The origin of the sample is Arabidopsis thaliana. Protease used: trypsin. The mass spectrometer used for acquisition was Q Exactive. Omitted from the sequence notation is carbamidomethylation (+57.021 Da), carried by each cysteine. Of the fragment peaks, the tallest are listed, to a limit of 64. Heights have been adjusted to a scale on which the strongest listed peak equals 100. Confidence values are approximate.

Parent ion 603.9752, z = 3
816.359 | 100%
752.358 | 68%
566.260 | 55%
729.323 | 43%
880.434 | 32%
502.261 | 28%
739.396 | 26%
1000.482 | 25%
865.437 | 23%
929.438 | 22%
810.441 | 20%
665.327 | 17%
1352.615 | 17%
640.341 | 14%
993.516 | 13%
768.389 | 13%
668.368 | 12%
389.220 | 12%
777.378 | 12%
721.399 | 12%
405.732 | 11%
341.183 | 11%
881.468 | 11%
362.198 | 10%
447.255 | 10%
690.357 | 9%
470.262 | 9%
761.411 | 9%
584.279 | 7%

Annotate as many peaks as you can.
y3 +TNK = 362.198, y5 +GM(ox) = 566.260, y6 +Y = 729.323, y7 +S = 816.359, y8 +L = 929.438, y9 +A = 1000.482, b4 = 470.262, b6 +PT = 668.368, b7 +A = 739.396, b8 +A = 810.441, b9 +A = 881.468, y5-64 = 502.261, y6-64 = 665.327, y7-64 = 752.358, y8-64 = 865.437, b7-18 = 721.399, PTAA internal = 341.183

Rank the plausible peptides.
IINEPTAAALSYGM(ox)TNK
Reliability: 99%

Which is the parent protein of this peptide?
Heat shock 70 kDa protein 10, mitochondrial (HSP70-10, Q9LDZ0), residues 223 to 239 (not unique: other genes encoding it, 3).

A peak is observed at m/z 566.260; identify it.
m/z 566.260, ion y5, the last 5 residues (GMTNK), charge 1+.